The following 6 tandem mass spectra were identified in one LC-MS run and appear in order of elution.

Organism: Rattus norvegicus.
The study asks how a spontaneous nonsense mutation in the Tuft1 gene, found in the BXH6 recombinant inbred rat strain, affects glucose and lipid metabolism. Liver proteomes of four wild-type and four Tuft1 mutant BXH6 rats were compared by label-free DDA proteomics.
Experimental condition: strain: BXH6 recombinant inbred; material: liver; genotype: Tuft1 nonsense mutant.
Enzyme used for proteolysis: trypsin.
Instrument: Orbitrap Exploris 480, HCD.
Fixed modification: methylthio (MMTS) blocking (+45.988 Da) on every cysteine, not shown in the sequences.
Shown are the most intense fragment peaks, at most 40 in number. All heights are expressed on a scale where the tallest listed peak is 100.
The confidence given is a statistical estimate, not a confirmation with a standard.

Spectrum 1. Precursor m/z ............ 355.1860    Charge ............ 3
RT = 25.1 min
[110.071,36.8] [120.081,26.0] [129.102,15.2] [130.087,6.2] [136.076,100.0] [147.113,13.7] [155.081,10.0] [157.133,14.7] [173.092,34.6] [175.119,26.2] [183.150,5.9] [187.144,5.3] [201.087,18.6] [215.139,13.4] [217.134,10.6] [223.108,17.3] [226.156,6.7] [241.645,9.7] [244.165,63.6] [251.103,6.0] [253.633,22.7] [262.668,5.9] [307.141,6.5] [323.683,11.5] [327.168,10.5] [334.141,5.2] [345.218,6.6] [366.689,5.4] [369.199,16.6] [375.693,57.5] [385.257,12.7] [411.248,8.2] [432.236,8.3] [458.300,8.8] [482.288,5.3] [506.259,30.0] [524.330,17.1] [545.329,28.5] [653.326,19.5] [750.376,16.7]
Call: AELPFHGHR
Estimated confidence: firm
Alternative assignments: none
Interpreted peaks:
mz,ion
110.071,imm(H)
120.081,imm(F)
173.092,a2
175.119,y1
201.087,b2
253.633,y4^2
327.168,y5^2
369.199,y3
375.693,y6^2
432.236,y7^2
506.259,y4
653.326,y5
750.376,y6

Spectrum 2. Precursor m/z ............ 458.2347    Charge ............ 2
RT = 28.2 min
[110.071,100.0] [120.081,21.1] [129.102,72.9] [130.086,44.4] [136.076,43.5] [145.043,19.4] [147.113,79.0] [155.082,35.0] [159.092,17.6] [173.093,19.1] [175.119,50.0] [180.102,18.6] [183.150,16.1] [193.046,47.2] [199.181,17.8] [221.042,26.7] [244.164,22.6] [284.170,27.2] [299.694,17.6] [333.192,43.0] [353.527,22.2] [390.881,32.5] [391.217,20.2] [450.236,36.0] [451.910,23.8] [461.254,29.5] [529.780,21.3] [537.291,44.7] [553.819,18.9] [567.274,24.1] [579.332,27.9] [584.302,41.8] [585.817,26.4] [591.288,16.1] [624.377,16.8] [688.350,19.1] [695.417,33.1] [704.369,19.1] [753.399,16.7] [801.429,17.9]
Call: ACAQIVHK
Estimated confidence: firm
Alternative assignments: none
Interpreted peaks:
mz,ion
110.071,imm(H)
129.102,y1-18
130.086,y1-17
147.113,y1
193.046,a2
221.042,b2
284.170,y2
624.377,y5
695.417,y6

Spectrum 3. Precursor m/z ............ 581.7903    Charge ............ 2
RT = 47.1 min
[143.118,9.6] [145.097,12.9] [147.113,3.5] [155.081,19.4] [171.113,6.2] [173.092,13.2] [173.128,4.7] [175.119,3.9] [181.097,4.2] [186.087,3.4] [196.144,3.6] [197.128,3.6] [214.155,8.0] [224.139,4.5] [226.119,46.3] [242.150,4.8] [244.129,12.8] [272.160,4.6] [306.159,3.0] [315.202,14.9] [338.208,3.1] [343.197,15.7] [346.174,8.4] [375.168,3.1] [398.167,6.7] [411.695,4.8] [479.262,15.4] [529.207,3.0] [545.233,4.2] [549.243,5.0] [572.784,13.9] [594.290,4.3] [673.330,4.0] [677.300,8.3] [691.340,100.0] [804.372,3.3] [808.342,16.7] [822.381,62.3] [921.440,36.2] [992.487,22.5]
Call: QLIMQNEMR
Estimated confidence: firm
Alternative assignments: none
Interpreted peaks:
mz,ion
175.119,y1
214.155,a2
224.139,b2-18
242.150,b2
306.159,y2
338.208,b3-17
549.243,y4
572.784,parent-18^2
677.300,y5
808.342,y6

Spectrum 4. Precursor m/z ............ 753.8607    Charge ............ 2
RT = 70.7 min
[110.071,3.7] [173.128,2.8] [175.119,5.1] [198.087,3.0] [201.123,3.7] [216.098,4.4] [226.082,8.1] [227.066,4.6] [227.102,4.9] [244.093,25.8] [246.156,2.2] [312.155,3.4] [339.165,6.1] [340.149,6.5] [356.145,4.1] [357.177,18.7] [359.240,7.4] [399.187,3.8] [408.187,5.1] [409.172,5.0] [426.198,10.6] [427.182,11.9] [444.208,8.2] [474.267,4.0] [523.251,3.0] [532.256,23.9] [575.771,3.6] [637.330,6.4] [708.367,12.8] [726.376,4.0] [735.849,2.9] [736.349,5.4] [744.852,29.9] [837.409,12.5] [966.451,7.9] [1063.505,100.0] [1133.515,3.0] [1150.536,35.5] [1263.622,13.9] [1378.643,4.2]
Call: QDLSPEEAYDLAR
Estimated confidence: firm
Alternative assignments: none
Interpreted peaks:
mz,ion
173.128,internal-LS-28
175.119,y1
201.123,internal-LS
216.098,a2
226.082,b2-18
227.066,b2-17
227.102,internal-PE
244.093,b2
246.156,y2
339.165,b3-18
340.149,b3-17
356.145,internal-PEE
357.177,b3
359.240,y3
426.198,b4-18
427.182,b4-17
444.208,b4
474.267,y4
523.251,b5-18
532.256,y9^2
575.771,y10^2
637.330,y5
708.367,y6
744.852,parent-18^2
837.409,y7
966.451,y8
1063.505,y9
1133.515,y10-17
1150.536,y10
1263.622,y11
1378.643,y12

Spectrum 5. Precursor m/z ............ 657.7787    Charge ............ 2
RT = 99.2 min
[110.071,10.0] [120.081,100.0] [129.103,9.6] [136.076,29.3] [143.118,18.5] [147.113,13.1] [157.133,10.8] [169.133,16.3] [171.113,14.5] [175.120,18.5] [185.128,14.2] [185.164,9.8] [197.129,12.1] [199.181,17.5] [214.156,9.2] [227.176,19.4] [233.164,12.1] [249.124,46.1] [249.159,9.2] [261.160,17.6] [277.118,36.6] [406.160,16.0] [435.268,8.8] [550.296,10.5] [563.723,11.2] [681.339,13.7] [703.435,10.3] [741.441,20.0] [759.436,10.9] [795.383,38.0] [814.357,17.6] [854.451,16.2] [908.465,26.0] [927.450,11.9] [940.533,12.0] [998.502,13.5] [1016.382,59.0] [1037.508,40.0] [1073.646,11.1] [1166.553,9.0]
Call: GLQPECCAVFR
Estimated confidence: good
Alternative assignments: none
Interpreted peaks:
mz,ion
120.081,imm(F)
143.118,a2
171.113,b2
175.120,y1
563.723,y9-18^2
1016.382,y8

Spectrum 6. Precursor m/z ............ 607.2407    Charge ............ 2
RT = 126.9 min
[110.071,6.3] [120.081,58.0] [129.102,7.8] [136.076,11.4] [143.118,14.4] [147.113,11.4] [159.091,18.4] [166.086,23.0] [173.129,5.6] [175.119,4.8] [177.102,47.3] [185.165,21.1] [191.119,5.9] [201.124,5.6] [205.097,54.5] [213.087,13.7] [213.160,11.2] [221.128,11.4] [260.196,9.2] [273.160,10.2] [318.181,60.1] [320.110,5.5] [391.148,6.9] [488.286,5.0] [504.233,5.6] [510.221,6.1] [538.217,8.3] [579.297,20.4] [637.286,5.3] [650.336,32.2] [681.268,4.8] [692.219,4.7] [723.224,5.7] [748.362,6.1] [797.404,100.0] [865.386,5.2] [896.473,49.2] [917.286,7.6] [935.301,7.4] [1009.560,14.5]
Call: QDWGSCPDIF
Estimated confidence: good
Alternative assignments: none
Interpreted peaks:
mz,ion
120.081,imm(F)
159.091,imm(W)
166.086,y1
723.224,b6
917.286,b8-18
935.301,b8
Further peaks fit a co-eluting peptide: GFLVFAGCLLK, 2+, precursor 607.33. Ions: y1 147.113, b2 205.097, y2 260.196, b3 318.181, y5 579.297, y6 650.336, y7 797.404, y8 896.473, y9 1009.560